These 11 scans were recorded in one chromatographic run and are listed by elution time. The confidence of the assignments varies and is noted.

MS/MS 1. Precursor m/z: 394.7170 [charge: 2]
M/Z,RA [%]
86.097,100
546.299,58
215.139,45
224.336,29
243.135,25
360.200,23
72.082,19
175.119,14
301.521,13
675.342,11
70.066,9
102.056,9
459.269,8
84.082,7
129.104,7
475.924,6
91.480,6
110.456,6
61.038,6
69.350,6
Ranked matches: {"IESVGAGR": "95%"}
Share of listed intensity explained: 77%
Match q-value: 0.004
Fragment assignments: 72.082 V immonium, 86.097 L/I immonium, 102.056 E immonium, 175.119 y1, 215.139 a2, 243.135 b2, 360.200 y4, 459.269 y5, 546.299 y6, 675.342 y7

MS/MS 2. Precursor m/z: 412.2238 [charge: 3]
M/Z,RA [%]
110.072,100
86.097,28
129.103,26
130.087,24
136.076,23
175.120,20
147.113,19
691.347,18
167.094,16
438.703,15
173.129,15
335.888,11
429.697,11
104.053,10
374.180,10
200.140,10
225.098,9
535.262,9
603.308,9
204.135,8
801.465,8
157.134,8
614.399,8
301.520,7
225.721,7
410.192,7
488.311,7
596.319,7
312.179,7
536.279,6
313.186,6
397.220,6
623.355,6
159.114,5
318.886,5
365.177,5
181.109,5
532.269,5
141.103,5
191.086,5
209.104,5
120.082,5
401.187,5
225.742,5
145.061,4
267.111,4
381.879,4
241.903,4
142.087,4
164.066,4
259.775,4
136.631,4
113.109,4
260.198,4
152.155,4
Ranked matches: no reliable match

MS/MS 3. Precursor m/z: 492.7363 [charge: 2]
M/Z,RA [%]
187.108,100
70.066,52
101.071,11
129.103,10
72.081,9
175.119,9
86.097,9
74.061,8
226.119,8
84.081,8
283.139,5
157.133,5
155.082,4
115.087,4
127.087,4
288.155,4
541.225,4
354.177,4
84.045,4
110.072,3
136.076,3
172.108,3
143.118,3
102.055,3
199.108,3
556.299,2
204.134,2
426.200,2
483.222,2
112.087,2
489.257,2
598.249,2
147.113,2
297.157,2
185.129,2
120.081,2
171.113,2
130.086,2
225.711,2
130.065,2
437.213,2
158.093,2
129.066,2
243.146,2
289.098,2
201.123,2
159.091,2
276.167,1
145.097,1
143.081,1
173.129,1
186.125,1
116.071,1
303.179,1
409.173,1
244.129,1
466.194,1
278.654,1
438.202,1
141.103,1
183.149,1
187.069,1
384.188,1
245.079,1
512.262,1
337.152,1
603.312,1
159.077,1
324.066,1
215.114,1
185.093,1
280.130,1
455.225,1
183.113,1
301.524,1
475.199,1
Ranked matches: no confident match

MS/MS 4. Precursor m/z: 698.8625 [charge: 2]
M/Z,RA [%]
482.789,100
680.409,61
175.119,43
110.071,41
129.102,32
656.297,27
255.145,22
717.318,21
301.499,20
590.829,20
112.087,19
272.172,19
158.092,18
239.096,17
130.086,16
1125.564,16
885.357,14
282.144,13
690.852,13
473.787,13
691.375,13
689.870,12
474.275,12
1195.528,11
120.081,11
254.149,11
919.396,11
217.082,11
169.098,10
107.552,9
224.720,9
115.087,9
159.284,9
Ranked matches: {"SETDQRPPTLPR": "80%", "something unlisted": "20%"}
Fragment assignments: 112.087 R-NH3 immonium, 158.092 y1-NH3, 175.119 y1, 217.082 b2, 255.145 y2-NH3, 272.172 y2, 473.787 y8-H2O++, 474.275 y8-NH3++, 482.789 y8++, 590.829 y10++, 680.409 y6, 717.318 b6, 1125.564 b10

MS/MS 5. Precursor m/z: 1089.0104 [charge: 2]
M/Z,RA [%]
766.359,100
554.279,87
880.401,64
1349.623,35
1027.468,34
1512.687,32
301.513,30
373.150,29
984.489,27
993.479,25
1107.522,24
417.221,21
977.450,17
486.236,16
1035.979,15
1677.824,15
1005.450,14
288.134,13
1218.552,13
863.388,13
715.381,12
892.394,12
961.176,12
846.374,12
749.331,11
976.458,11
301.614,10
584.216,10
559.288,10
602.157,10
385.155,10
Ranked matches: no reliable match

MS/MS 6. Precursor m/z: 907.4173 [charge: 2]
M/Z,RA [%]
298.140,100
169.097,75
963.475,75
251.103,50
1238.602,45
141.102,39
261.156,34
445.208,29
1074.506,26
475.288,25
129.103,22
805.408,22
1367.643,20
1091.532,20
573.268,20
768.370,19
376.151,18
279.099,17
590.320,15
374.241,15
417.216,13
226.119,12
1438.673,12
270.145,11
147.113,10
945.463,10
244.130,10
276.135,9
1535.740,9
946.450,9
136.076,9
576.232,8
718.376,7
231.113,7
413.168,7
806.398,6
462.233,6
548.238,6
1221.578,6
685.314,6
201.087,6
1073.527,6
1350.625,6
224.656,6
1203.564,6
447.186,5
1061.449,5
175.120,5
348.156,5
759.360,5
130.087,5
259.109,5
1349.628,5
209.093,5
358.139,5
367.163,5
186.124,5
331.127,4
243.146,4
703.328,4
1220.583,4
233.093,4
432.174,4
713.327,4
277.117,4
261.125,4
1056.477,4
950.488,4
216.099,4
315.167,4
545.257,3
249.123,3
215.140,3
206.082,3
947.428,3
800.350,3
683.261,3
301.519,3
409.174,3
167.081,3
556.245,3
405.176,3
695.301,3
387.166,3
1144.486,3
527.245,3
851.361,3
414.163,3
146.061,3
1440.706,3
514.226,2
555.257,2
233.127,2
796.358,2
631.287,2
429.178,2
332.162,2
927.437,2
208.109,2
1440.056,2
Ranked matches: no peptide assigned

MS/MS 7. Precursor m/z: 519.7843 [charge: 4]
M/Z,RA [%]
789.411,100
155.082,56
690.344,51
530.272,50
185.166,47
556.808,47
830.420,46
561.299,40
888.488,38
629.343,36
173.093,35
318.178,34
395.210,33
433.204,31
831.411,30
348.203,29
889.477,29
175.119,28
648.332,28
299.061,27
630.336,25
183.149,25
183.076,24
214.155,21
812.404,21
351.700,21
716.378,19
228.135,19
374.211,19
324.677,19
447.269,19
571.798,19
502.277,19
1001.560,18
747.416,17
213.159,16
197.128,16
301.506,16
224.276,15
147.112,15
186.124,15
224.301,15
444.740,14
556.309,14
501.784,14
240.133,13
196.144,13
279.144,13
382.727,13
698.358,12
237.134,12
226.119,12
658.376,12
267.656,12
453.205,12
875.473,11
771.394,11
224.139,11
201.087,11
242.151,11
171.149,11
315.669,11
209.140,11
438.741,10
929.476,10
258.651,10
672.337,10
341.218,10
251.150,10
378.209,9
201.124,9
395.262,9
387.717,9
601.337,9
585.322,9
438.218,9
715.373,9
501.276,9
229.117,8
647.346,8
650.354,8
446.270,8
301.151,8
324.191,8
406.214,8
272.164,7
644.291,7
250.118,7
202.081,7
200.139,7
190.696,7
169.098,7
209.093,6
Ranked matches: unidentified

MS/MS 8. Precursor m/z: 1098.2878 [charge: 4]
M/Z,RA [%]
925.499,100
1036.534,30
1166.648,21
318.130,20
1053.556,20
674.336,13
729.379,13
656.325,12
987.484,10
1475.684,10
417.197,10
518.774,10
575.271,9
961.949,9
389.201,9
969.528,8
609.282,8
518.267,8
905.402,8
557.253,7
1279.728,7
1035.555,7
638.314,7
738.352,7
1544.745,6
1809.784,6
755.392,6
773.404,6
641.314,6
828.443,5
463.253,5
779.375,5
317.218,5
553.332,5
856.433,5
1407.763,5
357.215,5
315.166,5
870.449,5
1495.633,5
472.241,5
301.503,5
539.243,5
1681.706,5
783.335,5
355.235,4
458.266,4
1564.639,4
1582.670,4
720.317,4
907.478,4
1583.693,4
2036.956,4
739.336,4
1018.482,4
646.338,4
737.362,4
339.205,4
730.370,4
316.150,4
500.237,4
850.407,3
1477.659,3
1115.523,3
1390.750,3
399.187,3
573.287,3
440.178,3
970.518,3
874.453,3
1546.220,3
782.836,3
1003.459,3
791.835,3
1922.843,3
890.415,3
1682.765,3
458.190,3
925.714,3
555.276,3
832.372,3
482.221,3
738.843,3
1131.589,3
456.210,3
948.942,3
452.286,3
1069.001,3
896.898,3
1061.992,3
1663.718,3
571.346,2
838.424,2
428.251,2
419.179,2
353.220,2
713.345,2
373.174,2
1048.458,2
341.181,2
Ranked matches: no peptide assigned

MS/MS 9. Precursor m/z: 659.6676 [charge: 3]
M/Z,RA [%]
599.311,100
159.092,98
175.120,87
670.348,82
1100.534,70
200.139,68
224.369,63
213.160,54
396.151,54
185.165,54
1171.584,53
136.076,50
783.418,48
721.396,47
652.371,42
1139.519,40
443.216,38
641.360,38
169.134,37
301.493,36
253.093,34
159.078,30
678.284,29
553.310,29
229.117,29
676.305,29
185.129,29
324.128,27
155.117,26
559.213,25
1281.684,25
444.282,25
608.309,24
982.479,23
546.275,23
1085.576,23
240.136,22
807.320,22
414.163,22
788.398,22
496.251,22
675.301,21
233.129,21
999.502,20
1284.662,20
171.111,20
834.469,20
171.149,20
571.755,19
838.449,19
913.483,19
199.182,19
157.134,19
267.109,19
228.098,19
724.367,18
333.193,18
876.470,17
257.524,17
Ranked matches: {"QGSGTYVLATSELAGVMHR": "99%"}
Share of listed intensity explained: 34%
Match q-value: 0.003
Fragment assignments: 136.076 Y immonium, 175.120 y1, 414.163 b5-NH3, 443.216 y3, 599.311 y5, 670.348 y6, 675.301 b7-H2O, 676.305 b7-NH3, 783.418 y7, 788.398 b8-H2O, 982.479 y9-NH3, 999.502 y9, 1100.534 y10, 1171.584 y11, 1284.662 y12

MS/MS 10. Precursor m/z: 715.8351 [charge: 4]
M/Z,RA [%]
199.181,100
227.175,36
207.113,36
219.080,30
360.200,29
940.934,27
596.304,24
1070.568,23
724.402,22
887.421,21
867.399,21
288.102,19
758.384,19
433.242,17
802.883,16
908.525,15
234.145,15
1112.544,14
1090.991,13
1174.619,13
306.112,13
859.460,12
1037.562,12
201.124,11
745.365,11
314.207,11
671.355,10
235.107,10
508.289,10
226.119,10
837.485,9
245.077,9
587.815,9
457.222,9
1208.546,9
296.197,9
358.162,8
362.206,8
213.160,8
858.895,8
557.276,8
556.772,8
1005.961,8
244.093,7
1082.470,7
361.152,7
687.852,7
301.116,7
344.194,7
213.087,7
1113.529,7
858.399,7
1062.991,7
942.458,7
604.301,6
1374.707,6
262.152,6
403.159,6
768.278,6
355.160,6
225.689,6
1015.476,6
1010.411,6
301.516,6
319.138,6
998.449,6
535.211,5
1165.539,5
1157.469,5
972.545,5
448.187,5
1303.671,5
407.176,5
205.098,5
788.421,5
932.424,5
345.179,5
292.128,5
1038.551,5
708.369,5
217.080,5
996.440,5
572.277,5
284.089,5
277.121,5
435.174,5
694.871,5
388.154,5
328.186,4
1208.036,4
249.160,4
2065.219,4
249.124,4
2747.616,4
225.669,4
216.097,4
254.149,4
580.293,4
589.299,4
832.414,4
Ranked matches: not identified

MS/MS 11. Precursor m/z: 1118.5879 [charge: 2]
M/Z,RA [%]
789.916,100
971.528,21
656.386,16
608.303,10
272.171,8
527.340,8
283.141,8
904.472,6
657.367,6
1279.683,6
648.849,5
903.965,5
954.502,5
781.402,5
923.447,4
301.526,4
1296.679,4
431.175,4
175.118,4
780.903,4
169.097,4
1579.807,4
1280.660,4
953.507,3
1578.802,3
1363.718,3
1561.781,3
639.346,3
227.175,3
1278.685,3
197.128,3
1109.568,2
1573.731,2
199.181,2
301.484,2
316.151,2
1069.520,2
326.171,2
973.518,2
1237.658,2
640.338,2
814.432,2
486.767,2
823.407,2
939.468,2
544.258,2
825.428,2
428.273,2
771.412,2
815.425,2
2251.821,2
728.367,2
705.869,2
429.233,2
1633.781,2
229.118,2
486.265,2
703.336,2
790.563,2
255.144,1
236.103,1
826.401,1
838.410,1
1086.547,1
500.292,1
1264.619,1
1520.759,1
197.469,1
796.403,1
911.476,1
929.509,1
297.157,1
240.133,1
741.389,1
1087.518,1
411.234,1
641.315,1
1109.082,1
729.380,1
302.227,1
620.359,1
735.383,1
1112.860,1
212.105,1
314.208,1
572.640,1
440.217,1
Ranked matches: no peptide assigned

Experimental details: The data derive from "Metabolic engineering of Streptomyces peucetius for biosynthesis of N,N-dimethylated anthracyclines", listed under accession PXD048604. Source organism: Streptomyces peucetius subsp. caesius. The enzyme used for digestion was trypsin. Spectra were acquired by HCD fragmentation; the instrument was Q Exactive HF.